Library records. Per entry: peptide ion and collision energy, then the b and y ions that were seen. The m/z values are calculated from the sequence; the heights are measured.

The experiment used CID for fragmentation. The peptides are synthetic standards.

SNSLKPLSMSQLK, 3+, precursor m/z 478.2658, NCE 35
mz: 202.082, int: 0.16 = b2
mz: 260.197, int: 0.02 = y2
mz: 289.114, int: 0.03 = b3
mz: 303.668, int: 0.05 = y5^2+
mz: 347.184, int: 0.09 = y6^2+
mz: 370.719, int: 0.02 = b7^2+
mz: 388.255, int: 0.02 = y3
mz: 402.198, int: 0.02 = b4
mz: 403.726, int: 0.02 = y7^2+
mz: 414.235, int: 0.02 = b8^2+
mz: 452.252, int: 0.06 = y8^2+
mz: 475.287, int: 0.01 = y4
mz: 516.299, int: 0.12 = y9^2+
mz: 572.842, int: 0.22 = y10^2+
mz: 606.328, int: 0.08 = y5
mz: 616.358, int: 1.00 = y11^2+
mz: 627.346, int: 0.03 = b6
mz: 643.842, int: 0.01 = b12^2+
mz: 673.379, int: 0.03 = y12^2+
mz: 693.360, int: 0.08 = y6
mz: 740.430, int: 0.03 = b7
mz: 827.462, int: 0.02 = b8
mz: 903.497, int: 0.01 = y8

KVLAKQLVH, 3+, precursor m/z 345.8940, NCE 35
mz: 156.077, int: 0.51 = y1
mz: 248.648, int: 0.27 = y4^2+
mz: 255.145, int: 0.11 = y2
mz: 270.697, int: 0.07 = b5^2+
mz: 312.695, int: 0.11 = y5^2+
mz: 334.726, int: 0.98 = b6^2+
mz: 348.214, int: 0.04 = y6^2+
mz: 368.229, int: 0.24 = y3
mz: 391.268, int: 0.02 = b7^2+
mz: 404.756, int: 1.00 = y7^2+
mz: 412.292, int: 0.16 = b4
mz: 440.803, int: 0.13 = b8^2+
mz: 454.290, int: 0.91 = y8^2+
mz: 496.288, int: 0.18 = y4
mz: 540.387, int: 0.20 = b5
mz: 624.383, int: 0.02 = y5
mz: 695.420, int: 0.04 = y6

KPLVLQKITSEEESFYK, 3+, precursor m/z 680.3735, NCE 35
mz: 226.155, int: 0.02 = b2
mz: 310.176, int: 0.07 = y2
mz: 339.239, int: 0.02 = b3
mz: 404.276, int: 0.02 = b7^2+
mz: 438.307, int: 0.12 = b4
mz: 457.245, int: 0.02 = y3
mz: 460.818, int: 0.17 = b8^2+
mz: 509.722, int: 0.02 = y8^2+
mz: 511.342, int: 0.06 = b9^2+
mz: 544.277, int: 0.08 = y4
mz: 551.392, int: 0.09 = b5
mz: 554.858, int: 0.03 = b10^2+
mz: 560.246, int: 0.03 = y9^2+
mz: 616.788, int: 0.05 = y10^2+
mz: 619.379, int: 0.07 = b11^2+
mz: 673.319, int: 0.10 = y5
mz: 744.864, int: 0.03 = y12^2+
mz: 748.422, int: 0.05 = b13^2+
mz: 791.938, int: 0.03 = b14^2+
mz: 801.406, int: 0.17 = y13^2+
mz: 802.362, int: 0.16 = y6
mz: 807.545, int: 0.13 = b7
mz: 850.941, int: 0.14 = y14^2+
mz: 865.472, int: 0.08 = b15^2+
mz: 907.483, int: 0.28 = y15^2+
mz: 920.629, int: 0.03 = b8
mz: 931.404, int: 0.09 = y7
mz: 947.004, int: 0.15 = b16^2+
mz: 956.009, int: 1.00 = y16^2+
mz: 1018.436, int: 0.21 = y8
mz: 1021.677, int: 0.01 = b9
mz: 1119.484, int: 0.35 = y9
mz: 1232.568, int: 0.09 = y10
mz: 1360.663, int: 0.02 = y11

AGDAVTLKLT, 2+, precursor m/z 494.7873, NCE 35
mz: 233.150, int: 0.27 = y2
mz: 244.093, int: 0.11 = b3
mz: 315.130, int: 0.21 = b4
mz: 361.245, int: 0.23 = y3
mz: 378.716, int: 0.04 = b8^2+
mz: 414.198, int: 0.70 = b5
mz: 430.758, int: 0.04 = y8^2+
mz: 435.258, int: 0.50 = b9^2+
mz: 459.269, int: 0.04 = y9^2+
mz: 474.329, int: 0.25 = y4
mz: 515.246, int: 0.09 = b6
mz: 575.376, int: 1.00 = y5
mz: 628.330, int: 0.25 = b7
mz: 674.445, int: 0.34 = y6
mz: 745.482, int: 0.07 = y7
mz: 756.425, int: 0.39 = b8
mz: 860.509, int: 0.04 = y8
mz: 869.509, int: 0.66 = b9

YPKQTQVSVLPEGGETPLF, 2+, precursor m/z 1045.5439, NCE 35
mz: 376.223, int: 0.07 = y3
mz: 477.271, int: 0.03 = y4
mz: 517.277, int: 0.01 = b4
mz: 618.325, int: 0.01 = b5
mz: 720.356, int: 0.04 = y7
mz: 746.383, int: 0.05 = b6
mz: 807.412, int: 0.01 = b15^2+
mz: 845.452, int: 0.21 = b7
mz: 849.399, int: 0.06 = y8
mz: 857.936, int: 0.03 = b16^2+
mz: 906.462, int: 0.03 = b17^2+
mz: 915.486, int: 0.02 = y17^2+
mz: 932.484, int: 0.05 = b8
mz: 946.452, int: 1.00 = y9
mz: 963.004, int: 0.12 = b18^2+
mz: 964.012, int: 0.04 = y18^2+
mz: 1031.552, int: 0.21 = b9
mz: 1059.536, int: 0.26 = y10
mz: 1144.636, int: 0.87 = b10
mz: 1158.604, int: 0.02 = y11
mz: 1241.689, int: 0.02 = b11
mz: 1245.636, int: 0.12 = y12
mz: 1344.705, int: 0.03 = y13
mz: 1370.731, int: 0.07 = b12
mz: 1427.753, int: 0.02 = b13
mz: 1472.763, int: 0.01 = y14
mz: 1484.774, int: 0.01 = b14
mz: 1573.811, int: 0.01 = y15
mz: 1613.817, int: 0.04 = b15
mz: 1714.865, int: 0.15 = b16